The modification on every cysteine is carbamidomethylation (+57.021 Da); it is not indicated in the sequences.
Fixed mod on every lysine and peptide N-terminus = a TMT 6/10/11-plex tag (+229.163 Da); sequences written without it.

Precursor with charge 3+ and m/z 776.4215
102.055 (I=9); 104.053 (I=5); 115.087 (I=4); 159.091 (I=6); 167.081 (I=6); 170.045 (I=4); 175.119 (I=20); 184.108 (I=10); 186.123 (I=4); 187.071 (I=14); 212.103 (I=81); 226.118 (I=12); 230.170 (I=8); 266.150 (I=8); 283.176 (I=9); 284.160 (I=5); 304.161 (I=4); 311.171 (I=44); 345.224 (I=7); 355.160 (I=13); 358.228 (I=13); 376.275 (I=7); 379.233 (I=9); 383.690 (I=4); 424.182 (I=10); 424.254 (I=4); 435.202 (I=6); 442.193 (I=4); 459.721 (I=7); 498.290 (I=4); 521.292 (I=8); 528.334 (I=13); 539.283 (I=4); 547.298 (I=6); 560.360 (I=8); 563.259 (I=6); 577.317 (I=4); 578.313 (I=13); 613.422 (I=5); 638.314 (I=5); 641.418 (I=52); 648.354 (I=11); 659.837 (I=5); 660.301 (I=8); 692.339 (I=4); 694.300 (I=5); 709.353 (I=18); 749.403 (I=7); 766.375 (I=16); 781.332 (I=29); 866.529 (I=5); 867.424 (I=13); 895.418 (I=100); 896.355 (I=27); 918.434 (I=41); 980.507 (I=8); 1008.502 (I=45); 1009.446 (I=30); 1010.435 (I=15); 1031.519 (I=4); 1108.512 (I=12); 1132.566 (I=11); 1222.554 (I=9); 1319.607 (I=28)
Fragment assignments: y1 (175.12), y3 (345.22), y6 (692.34), y8 (918.43), y8 2+ (459.72), y9 (1031.52), y10 (1132.57), b3 (528.33), b4 (641.42), b6 (866.53), a4 (613.42), immonium E (102.06), immonium M (104.05), cleaved tag (230.17)
Likeliest peptide: AINIPQESITIPETMDAVR (99%)
Mods: only the fixed ones; Error: +0.9 ppm; Share of listed intensity explained: 21%; Bond coverage: 9 of 18; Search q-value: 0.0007; Organism: Oceanidesulfovibrio marinus; Order not shown by the fragments: A1-N3, P5-Q6, E7-I9, P12-E13, T14-D16, A17-V18

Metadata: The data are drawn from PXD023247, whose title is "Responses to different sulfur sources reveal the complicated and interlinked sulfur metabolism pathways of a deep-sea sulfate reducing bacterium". Organism of origin: Oceanidesulfovibrio marinus. The sample: run type: fraction series; strain: CS1; material: cells. Digest: trypsin. Setup: Q Exactive Plus, HCD.